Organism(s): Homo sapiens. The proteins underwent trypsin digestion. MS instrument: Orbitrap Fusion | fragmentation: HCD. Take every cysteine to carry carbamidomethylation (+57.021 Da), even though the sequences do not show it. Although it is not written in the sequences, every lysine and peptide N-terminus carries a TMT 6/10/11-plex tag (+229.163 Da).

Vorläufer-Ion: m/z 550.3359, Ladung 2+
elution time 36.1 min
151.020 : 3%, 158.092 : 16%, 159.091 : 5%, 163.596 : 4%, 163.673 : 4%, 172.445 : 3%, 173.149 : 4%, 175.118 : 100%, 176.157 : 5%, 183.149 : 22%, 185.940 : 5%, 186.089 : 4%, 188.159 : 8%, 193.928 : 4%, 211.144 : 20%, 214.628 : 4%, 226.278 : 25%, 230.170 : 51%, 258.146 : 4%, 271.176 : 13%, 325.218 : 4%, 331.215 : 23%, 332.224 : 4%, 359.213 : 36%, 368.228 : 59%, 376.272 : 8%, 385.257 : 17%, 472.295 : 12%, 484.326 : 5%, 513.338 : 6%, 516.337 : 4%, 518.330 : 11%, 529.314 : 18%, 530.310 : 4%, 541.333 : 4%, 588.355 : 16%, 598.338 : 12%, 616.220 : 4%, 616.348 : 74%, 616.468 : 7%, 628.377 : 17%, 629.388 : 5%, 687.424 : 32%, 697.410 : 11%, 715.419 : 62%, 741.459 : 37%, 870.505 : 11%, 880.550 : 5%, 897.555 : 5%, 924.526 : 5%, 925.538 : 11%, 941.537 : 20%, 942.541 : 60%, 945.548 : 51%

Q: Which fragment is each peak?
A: y1 +R (175.118), y3 +PL (385.257), y4 +V (484.326), y6 +GS (628.377), y7 +L (741.459), b1 +E (359.213), b2 +L (472.295), b3 +G (529.314), b4 +S (616.348), b5 +V (715.419), b7 +PL (925.538), y1-NH3 (158.092), y2-NH3 (271.176), y3-NH3 (368.228), b4-H2O (598.338), b5-H2O (697.410), a1 (331.215), a4 (588.355), a5 (687.424), a7 (897.555), p-H2O^2 (541.333), int PL-CO (183.149), int PL (211.144), int LGS (258.146), intact tag (230.170)

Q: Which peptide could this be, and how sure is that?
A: ELGSVPLR
Probability correct: 99%
Runners-up: nothing close

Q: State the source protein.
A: Methenyltetrahydrofolate synthase domain-containing protein (MTHFSD, Q2M296), residues 328 to 335.